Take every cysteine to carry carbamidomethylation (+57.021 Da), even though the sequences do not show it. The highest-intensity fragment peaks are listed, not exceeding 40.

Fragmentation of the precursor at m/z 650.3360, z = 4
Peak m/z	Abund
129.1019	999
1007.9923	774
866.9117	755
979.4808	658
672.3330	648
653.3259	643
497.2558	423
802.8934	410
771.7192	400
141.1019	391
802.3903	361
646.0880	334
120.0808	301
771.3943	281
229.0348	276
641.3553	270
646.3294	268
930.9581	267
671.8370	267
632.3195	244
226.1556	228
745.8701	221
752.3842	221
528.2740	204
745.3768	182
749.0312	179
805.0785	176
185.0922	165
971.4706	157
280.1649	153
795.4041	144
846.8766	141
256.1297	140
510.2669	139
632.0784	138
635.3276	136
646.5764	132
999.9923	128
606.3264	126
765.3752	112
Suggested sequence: none found
Observed mass: 2597.315 Da

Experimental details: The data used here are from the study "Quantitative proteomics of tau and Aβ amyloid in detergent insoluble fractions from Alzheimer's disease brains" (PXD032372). Species of origin: Homo sapiens. Recorded for this sample: material: frontal cortex; clinical group: Alzheimer's disease. The digesting enzyme was Lys-N. Peptides were fragmented with HCD and the spectra were recorded on Orbitrap Eclipse.